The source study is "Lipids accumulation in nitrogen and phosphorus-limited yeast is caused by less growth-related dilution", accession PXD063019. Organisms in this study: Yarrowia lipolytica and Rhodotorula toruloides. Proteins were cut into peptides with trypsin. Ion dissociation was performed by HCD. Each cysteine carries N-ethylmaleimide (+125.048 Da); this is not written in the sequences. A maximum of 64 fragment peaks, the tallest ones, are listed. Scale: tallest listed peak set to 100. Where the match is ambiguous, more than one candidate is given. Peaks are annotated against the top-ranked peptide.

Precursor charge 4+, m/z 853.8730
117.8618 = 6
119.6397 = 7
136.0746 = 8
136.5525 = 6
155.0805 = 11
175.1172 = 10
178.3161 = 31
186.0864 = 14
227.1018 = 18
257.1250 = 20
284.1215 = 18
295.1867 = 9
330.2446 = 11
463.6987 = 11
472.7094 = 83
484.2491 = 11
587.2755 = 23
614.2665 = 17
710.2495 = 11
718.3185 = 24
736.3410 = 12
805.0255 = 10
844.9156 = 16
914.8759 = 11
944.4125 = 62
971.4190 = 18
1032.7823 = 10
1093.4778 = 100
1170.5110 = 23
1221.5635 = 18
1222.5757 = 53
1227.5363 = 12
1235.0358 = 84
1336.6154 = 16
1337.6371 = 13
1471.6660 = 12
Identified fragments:
175.12 → y1 +R
587.28 → y5
718.32 → y6 +M
944.41 → y8 +PE
472.71 → y8^2
1227.54 → y11 +PGE
614.27 → y11^2
1032.78 → y30^3
914.88 → b20^2
971.42 → b21^2 +L
1093.48 → b23^2 +PF
1170.51 → b25^2 +PG
1235.04 → b26^2 +E
155.08 → internal PG
227.10 → internal EP
284.12 → internal PGE
136.07 → Imm-Y
Best candidate: TGSASADGHAYDAAGSQSGHLPFPGEPEMEAPDR
Est. probability: 90%
Could also be: none
Mods: none
Theoretical neutral mass: 3411.4698 Da
Error: -2.0 ppm
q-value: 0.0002
Order not shown by the fragments: T1-A4, S5-H20, P22-F23, P24-G25, P27-E28, E30-D33